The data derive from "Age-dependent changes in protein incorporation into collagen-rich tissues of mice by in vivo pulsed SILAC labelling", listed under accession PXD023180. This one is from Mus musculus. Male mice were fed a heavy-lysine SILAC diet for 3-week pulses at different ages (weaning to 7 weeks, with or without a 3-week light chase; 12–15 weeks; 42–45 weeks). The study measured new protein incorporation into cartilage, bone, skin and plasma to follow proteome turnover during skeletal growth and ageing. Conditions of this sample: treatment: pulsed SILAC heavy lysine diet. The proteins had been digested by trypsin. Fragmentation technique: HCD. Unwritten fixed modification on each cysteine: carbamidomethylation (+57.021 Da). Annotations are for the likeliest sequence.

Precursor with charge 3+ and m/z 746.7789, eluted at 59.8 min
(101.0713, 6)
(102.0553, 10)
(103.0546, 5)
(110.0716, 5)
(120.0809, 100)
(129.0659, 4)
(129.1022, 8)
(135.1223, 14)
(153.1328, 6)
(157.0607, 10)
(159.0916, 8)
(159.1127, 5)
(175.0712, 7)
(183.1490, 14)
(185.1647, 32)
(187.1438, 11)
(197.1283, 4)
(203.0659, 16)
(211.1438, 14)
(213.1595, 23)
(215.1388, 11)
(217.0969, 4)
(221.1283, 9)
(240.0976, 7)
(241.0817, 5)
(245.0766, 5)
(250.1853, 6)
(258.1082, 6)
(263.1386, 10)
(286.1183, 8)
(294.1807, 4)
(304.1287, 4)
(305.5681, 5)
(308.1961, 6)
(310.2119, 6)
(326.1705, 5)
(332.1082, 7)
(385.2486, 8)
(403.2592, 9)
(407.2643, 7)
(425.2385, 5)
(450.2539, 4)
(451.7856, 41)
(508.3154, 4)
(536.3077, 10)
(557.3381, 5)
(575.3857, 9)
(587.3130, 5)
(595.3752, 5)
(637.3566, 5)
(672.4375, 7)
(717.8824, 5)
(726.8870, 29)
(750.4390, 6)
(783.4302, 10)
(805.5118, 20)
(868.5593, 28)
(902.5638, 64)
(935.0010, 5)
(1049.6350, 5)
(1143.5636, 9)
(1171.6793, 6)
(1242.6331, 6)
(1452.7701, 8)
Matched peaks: 120.0809 (immonium F), 902.5638 (y8), 451.7856 (y8^2), 185.1647 (a2), 868.5593 (b8), 213.1595 (b2), 805.5118 (y7), 211.1438 (int PI), 135.1223 (y1-H2O), 183.1490 (int PI-CO), 187.1438 (int TL-CO), 215.1388 (int TL), 102.0553 (immonium E), 536.3077 (int PPIVE), 157.0607 (int SS-H2O), 575.3857 (b5), 403.2592 (y7^2), 385.2486 (b7^2), 672.4375 (b6), 407.2643 (int PPIV), 175.0712 (int SS), 308.1961 (int PPI), 310.2119 (int PIV), 1171.6793 (b11-H2O), 153.1328 (y1), 1049.6350 (y9), 595.3752 (y5), 637.3566 (int PPIVET), 197.1283 (int PV), 294.1807 (int PPV), 508.3154 (b9^2)
Interpretation: VIVK[+6.0201]EPPVFSSFPPIVETLK[+6.0201]
Estimated confidence: near certain, 99%
Modified residues: a heavy SILAC label on K4 and a heavy SILAC label on K20
Explained intensity: 68%
Cleavages seen: 11 of 19
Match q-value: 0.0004
Source protein: Titin (Ttn, A2ASS6)
Order not fixed by the main ion series: V1-I2, V3-E5, P14-I15, V16-L19